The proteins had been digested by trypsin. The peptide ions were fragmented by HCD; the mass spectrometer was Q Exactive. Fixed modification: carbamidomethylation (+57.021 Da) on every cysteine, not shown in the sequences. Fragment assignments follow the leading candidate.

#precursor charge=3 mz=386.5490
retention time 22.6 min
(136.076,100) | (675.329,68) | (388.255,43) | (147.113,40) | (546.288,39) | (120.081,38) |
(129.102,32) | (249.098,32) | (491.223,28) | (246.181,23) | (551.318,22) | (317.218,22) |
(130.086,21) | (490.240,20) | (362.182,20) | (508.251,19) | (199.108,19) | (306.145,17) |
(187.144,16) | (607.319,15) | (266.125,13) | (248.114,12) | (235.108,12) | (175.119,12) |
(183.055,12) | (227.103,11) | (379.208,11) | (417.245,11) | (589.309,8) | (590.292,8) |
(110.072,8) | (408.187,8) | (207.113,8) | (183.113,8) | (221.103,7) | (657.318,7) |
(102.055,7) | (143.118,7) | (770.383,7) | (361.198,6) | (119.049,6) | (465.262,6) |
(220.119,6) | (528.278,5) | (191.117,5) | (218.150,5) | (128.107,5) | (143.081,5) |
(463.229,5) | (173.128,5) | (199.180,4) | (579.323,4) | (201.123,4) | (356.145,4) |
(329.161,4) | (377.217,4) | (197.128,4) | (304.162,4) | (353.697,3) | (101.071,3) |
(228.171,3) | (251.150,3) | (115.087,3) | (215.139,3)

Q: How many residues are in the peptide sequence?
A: The peptide has 10 residues.

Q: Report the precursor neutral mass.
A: Mass (neutral) 1156.625 Da, computed as (m/z − 1.00728) × 3.

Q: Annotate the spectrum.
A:
- y1, 147.113
- y2, 246.181
- y3, 317.218
- y4, 388.255
- y5, 551.318
- b2, 266.125
- b3, 379.208
- b4, 508.251
- b5, 607.319
- b5++, 304.162
- b6, 770.383
- y1-H2O, 129.102
- y1-NH3, 130.086
- y2-H2O, 228.171
- b2-H2O, 248.114
- b2-NH3, 249.098
- b3-H2O, 361.198
- b3-NH3, 362.182
- b4-H2O, 490.240
- b4-NH3, 491.223
- b5-H2O, 589.309
- b5-NH3, 590.292
- a1, 101.071
- a5, 579.323
- internal AA-CO, 115.087
- internal AA, 143.081
- internal YA-CO, 207.113
- internal YA, 235.108
- internal HL, 251.150
- internal YAA, 306.145
- immonium E, 102.055
- immonium H, 110.072
- immonium Y, 136.076

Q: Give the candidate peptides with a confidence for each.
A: QHLEVYAAVK (prob. 99%)